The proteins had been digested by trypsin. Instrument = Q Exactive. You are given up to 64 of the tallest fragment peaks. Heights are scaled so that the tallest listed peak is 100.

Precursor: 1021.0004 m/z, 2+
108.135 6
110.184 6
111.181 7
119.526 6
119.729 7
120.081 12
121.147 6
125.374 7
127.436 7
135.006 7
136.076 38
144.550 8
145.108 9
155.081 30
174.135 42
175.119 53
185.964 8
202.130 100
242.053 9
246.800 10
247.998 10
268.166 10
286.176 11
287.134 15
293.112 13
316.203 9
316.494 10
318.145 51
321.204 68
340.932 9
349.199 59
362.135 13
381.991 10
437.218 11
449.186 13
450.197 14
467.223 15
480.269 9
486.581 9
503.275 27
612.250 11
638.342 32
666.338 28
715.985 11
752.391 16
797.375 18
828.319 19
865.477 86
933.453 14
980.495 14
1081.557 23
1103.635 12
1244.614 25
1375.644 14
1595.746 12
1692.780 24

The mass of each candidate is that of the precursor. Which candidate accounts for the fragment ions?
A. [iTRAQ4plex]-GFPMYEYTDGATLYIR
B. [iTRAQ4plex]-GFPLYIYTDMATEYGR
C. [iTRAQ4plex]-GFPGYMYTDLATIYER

[iTRAQ4plex]-GFPGYMYTDLATIYER, choice C.

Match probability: 99%
Peak annotations: 175.119: y(1)+; 467.223: y(3)+; 752.391: y(6)+; 865.477: y(7)+; 980.495: y(8)+; 1081.557: y(9)+; 1244.614: y(10)+; 1375.644: y(11)+; 1595.746: y(13)+; 1692.780: y(14)+; 202.130: b(1)+; 349.199: b(2)+; 503.275: b(4)+; 666.338: b(5)+; 797.375: b(6)+; 287.134: y(2)-NH3+; 450.197: y(3)-NH3+; 174.135: a(1)+; 321.204: a(2)+; 638.342: a(5)+; 155.081: internal PG; 268.166: internal LAT-H2O; 286.176: internal LAT; 293.112: internal YE; 318.145: internal PGY; 449.186: internal PGYM; 612.250: internal PGYMY; 120.081: immonium F; 136.076: immonium Y; 145.108: cleaved tag